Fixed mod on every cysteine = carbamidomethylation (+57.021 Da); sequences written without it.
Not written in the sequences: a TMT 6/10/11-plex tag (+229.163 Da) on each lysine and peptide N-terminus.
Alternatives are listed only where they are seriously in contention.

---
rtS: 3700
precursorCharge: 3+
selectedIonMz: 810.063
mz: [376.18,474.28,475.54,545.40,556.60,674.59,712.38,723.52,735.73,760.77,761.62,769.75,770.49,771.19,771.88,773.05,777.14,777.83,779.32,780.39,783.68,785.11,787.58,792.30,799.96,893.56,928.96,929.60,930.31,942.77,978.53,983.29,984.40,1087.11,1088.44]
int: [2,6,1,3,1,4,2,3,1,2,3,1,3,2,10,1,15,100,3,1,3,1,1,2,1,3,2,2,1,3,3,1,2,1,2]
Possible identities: {"EDAPPEDKES(ph)ESEAK": "moderate", "EDAPPEDKESES(ph)EAK": "very low"}
These differ only in where the modification sits.
Assigned peaks (first sequence):
ion	m/z
y5+	792.30
y8++	723.52
b2+	474.28
b3+	545.40
y8-H3PO4++	674.59
y9-H2O++	771.88
y12-H3PO4++	893.56
prec-H3PO4+++	777.83

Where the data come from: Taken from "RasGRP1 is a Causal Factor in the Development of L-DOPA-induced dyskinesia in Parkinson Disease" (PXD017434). Organism(s): Mus musculus. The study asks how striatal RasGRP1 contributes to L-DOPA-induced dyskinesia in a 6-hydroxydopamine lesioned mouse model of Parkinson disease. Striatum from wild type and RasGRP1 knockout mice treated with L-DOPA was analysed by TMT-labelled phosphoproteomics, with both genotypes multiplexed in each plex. Digest: trypsin. Fragmentation by CID; spectra measured on Orbitrap Fusion. Expect fragment mass errors of up to 0.5 m/z.